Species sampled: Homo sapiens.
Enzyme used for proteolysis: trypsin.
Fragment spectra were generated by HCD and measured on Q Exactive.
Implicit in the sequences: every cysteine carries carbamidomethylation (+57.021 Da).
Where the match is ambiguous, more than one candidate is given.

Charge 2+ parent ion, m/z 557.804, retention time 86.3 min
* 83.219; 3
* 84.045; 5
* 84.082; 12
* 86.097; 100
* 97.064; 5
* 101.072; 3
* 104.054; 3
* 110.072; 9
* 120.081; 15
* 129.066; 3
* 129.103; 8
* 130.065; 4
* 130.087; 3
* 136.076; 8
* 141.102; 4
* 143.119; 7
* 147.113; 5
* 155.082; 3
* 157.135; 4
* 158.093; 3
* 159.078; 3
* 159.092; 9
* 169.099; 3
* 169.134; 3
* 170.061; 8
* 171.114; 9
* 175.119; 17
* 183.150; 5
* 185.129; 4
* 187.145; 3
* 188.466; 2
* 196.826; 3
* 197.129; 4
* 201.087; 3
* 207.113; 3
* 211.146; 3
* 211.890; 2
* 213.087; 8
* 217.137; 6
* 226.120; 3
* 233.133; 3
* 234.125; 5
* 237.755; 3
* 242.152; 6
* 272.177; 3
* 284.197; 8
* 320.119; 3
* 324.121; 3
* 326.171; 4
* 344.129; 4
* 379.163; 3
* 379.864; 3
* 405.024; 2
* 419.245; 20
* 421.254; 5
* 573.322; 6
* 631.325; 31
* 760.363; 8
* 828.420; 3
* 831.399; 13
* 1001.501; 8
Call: LGLAEPDMLR
ID confidence: near certain
Other contenders: n/a
Modified residues: none
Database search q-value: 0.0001
Protein match: Origin recognition complex subunit 6 (ORC6, Q9Y5N6)
Residues: 13-22
Species: Homo sapiens
Measured neutral mass: 1113.593 Da
Ion assignments: imm(E-H2O) (84.045), imm(L/I) (86.097), imm(M) (104.054), a2+ (143.119), internal-LA-CO (157.135), y1-NH3+ (158.093), b2+ (171.114), y1+ (175.119), internal-LA (185.129), internal-AE (201.087), internal-PD (213.087), internal-GLA (242.152), b3+ (284.197), internal-PDM (344.129), y3+ (419.245), y5+ (631.325), y6+ (760.363), y7+ (831.399), y9+ (1001.501)